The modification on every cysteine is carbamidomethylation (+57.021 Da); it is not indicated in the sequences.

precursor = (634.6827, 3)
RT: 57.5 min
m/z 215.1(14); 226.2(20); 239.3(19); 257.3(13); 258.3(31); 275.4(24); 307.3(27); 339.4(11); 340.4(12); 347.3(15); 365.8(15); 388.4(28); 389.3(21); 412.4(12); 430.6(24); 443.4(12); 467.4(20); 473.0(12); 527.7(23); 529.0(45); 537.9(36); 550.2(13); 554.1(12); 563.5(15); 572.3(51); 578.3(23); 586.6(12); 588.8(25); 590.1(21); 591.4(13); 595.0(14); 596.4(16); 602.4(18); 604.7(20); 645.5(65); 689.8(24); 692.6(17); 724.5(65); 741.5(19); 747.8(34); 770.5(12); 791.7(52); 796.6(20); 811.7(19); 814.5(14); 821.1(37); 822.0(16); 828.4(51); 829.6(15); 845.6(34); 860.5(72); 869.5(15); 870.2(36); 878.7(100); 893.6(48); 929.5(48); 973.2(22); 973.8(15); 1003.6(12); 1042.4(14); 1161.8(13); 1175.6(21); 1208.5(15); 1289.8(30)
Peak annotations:
275.4,y2 +QK
388.4,y3 +I
307.3,y5(2+) +PQ
741.5,y6 +Q
828.4,y7 +S
929.5,y8 +T
578.3,y10(2+) +LL
860.5,b8
537.9,b10(2+) +LT
1161.8,b11 +S
1289.8,b12 +Q
645.5,b12(2+)
814.5,b15(2+) +PQI
878.7,b16(2+) +Q
257.3,y2-18
596.4,y5-17
226.2,b2-18
529.0,b10-18(2+)
829.6,y7+i
Candidates:
- KDPSFTALLTSQPQIQK: very strong
Intensity explained: 40%; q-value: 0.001; Neutral mass: 1901.026 Da; Termini: one end was not made by the enzyme; Order not shown by the fragments: K1-A7, P13-Q14

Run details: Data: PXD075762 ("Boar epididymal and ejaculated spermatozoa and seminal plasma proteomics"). The material is from Sus scrofa domesticus. SDS protein extraction, SDS-PAGE (4-20%) cut into 20 bands, in-gel digestion, C18 zip-tip cleanup; nanoLC (PepMap C18 50 cm, 90 min gradient) on LTQ Orbitrap Velos, positive DDA top-20 CID. Conditions of this sample: strain: Pietrain; material: epididymal spermatozoa; health: mature fertile; fraction: gel band 14; extract: SDS extraction, SDS-PAGE in-gel tryptic digest. Proteins were subjected to digestion with trypsin. Instrument: LTQ Orbitrap Velos; fragmentation: CID. Fragment tolerance: 0.5 m/z.